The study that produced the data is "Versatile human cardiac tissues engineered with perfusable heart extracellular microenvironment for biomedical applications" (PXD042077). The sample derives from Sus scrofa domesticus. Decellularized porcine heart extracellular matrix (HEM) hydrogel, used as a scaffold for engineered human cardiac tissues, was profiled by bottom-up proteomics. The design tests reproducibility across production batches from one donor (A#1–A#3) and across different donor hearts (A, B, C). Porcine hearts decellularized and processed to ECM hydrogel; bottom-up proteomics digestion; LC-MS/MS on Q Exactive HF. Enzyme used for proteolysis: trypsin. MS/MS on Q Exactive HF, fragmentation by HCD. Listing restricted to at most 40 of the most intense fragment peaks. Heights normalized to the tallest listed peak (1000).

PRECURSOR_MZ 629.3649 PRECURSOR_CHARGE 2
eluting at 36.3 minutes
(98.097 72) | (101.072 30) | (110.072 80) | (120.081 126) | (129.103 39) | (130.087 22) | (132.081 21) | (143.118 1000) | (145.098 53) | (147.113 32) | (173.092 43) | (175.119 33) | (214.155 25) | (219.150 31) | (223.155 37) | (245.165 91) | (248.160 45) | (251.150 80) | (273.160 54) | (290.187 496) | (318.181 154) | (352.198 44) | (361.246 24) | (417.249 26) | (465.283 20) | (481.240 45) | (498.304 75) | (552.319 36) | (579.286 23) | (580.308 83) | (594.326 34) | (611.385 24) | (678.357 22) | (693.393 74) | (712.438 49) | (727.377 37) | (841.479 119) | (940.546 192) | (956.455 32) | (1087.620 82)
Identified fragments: 147.113 y1, 248.160 y2, 361.246 y3, 498.304 y4, 611.385 y5, 712.438 y6, 841.479 y7, 940.546 y8, 1087.620 y9, 318.181 b2, 417.249 b3, 129.103 y1-H2O, 130.087 y1-NH3, 143.118 a1, 290.187 a2, 223.155 int. LH-CO, 251.150 int. LH, 352.198 int. TLH, 465.283 int. TLHI, 481.240 int. ETLH, 110.072 H immonium, 120.081 F immonium
Sequence: [Carbamidomethyl]-LFVETLHITK
P(correct): 85%
Close rivals: n/a
PTMs: carbamidomethylation on the N-terminus
Monoisotopic mass: 1256.7129 Da
Explained intensity: 78%
Backbone bonds with an ion: 9 of 9
Observed mass: 1256.715 Da